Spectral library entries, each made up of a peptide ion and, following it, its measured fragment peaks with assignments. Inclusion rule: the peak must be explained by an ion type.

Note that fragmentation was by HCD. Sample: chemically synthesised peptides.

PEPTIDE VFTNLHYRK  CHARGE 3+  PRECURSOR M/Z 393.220
110.071 = 15 [imm(H)]
120.081 = 100 [imm(F)]
129.102 = 20 [y1-H2O+]
130.086 = 5 [y1-NH3+]
136.075 = 4 [imm(Y)]
147.113 = 6 [y1+]
216.098 = 27 [internal TN]
219.149 = 30 [a2+]
221.128 = 21 [internal FT-CO]
231.113 = 6 [internal FT-H2O]
247.143 = 4 [b2+]
249.122 = 10 [internal FT]
251.148 = 3 [internal LH]
301.130 = 3 [internal HY]
302.172 = 18 [y4++]
303.213 = 8 [y2+]
345.154 = 11 [internal FTN-H2O]
358.713 = 11 [y5++]
363.168 = 12 [internal FTN]
365.194 = 4 [internal NLH]
407.221 = 9 [y6-NH3++]
415.735 = 17 [y6++]
449.248 = 8 [y3-NH3+]
457.250 = 7 [y7-H2O++]
457.746 = 11 [y7-NH3++]
530.785 = 9 [y8-H2O++]
539.793 = 18 [y8++]
586.312 = 7 [y4-NH3+]
603.336 = 65 [y4+]
716.419 = 30 [y5+]
813.430 = 8 [y6-NH3+]
830.463 = 33 [y6+]
931.518 = 9 [y7+]
Probability: 99%

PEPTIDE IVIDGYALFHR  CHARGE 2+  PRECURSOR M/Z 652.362
120.081 = 9 [imm(F)]
136.076 = 5 [imm(Y)]
175.119 = 18 [y1+]
185.165 = 96 [a2+]
201.124 = 4 [internal ID-CO]
213.160 = 73 [b2+]
229.118 = 6 [internal ID]
233.165 = 2 [internal LF-CO]
261.160 = 2 [internal LF]
286.140 = 6 [internal IDG]
312.178 = 9 [y2+]
326.245 = 2 [b3+]
336.119 = 3 [internal DGY]
385.211 = 3 [internal VIDG]
407.155 = 3 [internal DGYA]
432.231 = 7 [y7++]
442.222 = 2 [y3-NH3+]
449.203 = 2 [internal IDGY]
459.247 = 14 [y3+]
489.744 = 9 [y8++]
537.276 = 4 [y9-H2O++]
546.286 = 13 [y9++]
572.330 = 17 [y4+]
595.820 = 4 [y10++]
643.368 = 30 [y5+]
732.395 = 4 [b7+]
806.430 = 12 [y6+]
846.435 = 3 [y7-NH3+]
863.452 = 60 [y7+]
960.469 = 2 [y8-H2O+]
961.453 = 5 [y8-NH3+]
978.479 = 78 [y8+]
1073.551 = 4 [y9-H2O+]
1074.545 = 7 [y9-NH3+]
1091.564 = 100 [y9+]
1190.634 = 8 [y10+]
Probability: 99%

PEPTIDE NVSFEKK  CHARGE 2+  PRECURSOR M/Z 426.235
120.081 = 1 [imm(F)]
129.102 = 7 [y1-H2O+]
130.086 = 1 [y1-NH3+]
147.113 = 3 [y1+]
169.097 = 7 [internal VS-H2O]
186.124 = 81 [a2+]
187.107 = 1 [internal VS]
197.092 = 1 [b2-NH3+]
207.113 = 2 [internal SF-CO]
214.119 = 22 [b2+]
235.107 = 3 [internal SF]
240.134 = 4 [internal EK-H2O]
257.198 = 1 [y2-H2O+]
258.145 = 3 [internal EK]
275.208 = 11 [y2+]
283.141 = 1 [b3-H2O+]
301.151 = 1 [b3+]
319.680 = 2 [y5++]
364.151 = 4 [internal SFE]
369.213 = 7 [y6++]
386.241 = 2 [y3-H2O+]
417.229 = 2 [parent-H2O++]
417.721 = 8 [parent-NH3++]
492.246 = 2 [internal SFEK]
551.318 = 8 [y4+]
620.339 = 4 [y5-H2O+]
638.351 = 100 [y5+]
737.419 = 5 [y6+]
Probability: 98%

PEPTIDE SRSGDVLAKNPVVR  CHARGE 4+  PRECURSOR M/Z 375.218
157.134 = 3 [internal LA-CO]
175.119 = 11 [y1+]
185.128 = 2 [internal LA]
200.139 = 15 [internal AK]
227.114 = 4 [b2-NH3+]
235.658 = 12 [y4++]
244.140 = 3 [b2+]
252.114 = 4 [b5++]
257.161 = 4 [y2-NH3+]
260.087 = 2 [internal SGD]
274.187 = 60 [y2+]
299.527 = 4 [y8+++]
301.648 = 3 [b6++]
314.182 = 6 [internal AKN]
356.727 = 19 [y6++]
373.256 = 7 [y3+]
383.732 = 4 [y7-NH3++]
388.194 = 6 [b4+]
392.245 = 46 [y7++]
410.240 = 2 [internal NPVV]
427.266 = 6 [internal LAKN]
440.274 = 7 [y8-NH3++]
448.787 = 42 [y8++]
457.756 = 7 [b9++]
470.309 = 40 [y4+]
498.322 = 3 [y9++]
503.221 = 100 [b5+]
505.773 = 16 [b10-H2O++]
514.778 = 34 [b10++]
554.791 = 4 [b11-NH3++]
563.304 = 5 [b11++]
584.352 = 44 [y5+]
602.289 = 53 [b6+]
712.447 = 6 [y6+]
715.372 = 5 [b7+]
783.482 = 3 [y7+]
786.410 = 10 [b8+]
914.506 = 4 [b9+]
Probability: 99%